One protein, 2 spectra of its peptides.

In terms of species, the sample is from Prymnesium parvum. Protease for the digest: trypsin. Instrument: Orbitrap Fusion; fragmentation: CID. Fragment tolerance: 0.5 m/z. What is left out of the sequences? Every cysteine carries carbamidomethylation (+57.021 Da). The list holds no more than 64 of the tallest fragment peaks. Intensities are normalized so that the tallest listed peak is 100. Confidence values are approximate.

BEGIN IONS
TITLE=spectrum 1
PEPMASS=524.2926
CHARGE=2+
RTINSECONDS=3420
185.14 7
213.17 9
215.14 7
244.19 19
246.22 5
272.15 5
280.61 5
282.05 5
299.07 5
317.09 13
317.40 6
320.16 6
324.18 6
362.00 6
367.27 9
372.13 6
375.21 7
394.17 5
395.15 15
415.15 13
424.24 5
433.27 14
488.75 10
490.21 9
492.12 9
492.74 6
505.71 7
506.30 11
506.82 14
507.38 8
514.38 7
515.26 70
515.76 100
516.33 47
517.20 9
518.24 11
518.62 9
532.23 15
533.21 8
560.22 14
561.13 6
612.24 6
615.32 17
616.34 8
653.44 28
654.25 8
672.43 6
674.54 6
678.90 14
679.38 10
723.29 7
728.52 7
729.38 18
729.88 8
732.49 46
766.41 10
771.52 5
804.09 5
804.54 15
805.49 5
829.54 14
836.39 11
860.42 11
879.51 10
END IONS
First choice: AFTLVGSQPK (99%)
Explained peaks: 244.19 y2; 320.16 b3; 372.13 y3; 433.27 b4; 488.75 y9^2; 514.38 b5-H2O; 515.76 p-H2O^2; 516.33 y5; 517.20 y5+i; 532.23 b5; 615.32 y6; 616.34 y6+i; 728.52 y7; 804.54 b8; 805.49 b8+i; 829.54 y8

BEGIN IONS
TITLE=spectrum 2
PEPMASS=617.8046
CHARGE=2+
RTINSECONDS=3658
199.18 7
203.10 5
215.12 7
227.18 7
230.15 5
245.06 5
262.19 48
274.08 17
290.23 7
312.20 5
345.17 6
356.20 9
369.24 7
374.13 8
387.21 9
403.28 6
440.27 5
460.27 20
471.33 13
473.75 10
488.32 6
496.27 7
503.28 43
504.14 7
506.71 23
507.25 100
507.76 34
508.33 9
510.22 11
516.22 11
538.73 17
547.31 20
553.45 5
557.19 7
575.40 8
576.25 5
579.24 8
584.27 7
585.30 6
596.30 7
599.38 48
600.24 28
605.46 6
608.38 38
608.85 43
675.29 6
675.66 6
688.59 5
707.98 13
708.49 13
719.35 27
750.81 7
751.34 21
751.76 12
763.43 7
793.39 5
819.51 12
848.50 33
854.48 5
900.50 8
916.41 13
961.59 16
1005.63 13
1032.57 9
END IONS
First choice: MAALETASGLDR (99%)
Explained peaks: 203.10 b2; 274.08 b3; 290.23 y2; 369.24 b4-H2O; 387.21 b4; 403.28 y3; 460.27 y4; 488.32 a5; 507.76 y10-H2O^2; 516.22 b5; 547.31 y5; 599.38 b6-H2O; 608.85 p-H2O^2; 719.35 y7; 848.50 y8; 961.59 y9; 1032.57 y10

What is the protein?
PKZILLA-2 giant polyketide synthase (PKZILLA-2, A0AB34JL72).